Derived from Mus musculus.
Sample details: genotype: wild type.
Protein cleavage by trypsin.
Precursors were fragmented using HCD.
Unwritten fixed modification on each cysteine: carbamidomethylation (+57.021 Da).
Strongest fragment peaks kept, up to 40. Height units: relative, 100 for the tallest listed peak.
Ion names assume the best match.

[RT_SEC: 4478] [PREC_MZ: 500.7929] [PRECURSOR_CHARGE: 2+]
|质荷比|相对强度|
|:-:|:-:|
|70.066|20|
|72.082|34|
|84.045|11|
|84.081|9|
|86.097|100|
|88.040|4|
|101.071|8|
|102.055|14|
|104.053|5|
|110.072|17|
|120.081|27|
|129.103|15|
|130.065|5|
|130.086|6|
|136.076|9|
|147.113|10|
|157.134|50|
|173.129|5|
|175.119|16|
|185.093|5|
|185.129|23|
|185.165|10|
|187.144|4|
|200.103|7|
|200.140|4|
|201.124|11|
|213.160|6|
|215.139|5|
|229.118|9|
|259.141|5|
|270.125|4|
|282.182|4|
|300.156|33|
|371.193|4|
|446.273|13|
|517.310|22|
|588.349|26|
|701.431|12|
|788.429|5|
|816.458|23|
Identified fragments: 86.097 [immonium L/I] | 88.040 [immonium D] | 157.134 [a2] | 175.119 [y1] | 185.129 [b2] | 187.144 [int IT-CO] | 200.103 [int AAG] | 201.124 [int LD-CO] | 215.139 [int IT] | 229.118 [int LD] | 259.141 [y2-NH3] | 300.156 [b3] | 371.193 [int DLAA] | 446.273 [y4] | 517.310 [y5] | 588.349 [y6] | 701.431 [y7] | 816.458 [y8]
Peptide matches: {"ALDLAAGITR": "99%"}
Mods: none | Molecular formula: C43H77N13O14 | Precursor mass error: -0.0 ppm | Cleavages seen: 6 of 9 | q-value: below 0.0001 | Protein match: Receptor expression-enhancing protein 6 (Reep6, Q9JM62) | Location: 162-171 | Species: Mus musculus | Observed mass: 999.571 Da | Residues the ladder does not order: A1-L2, G7-T9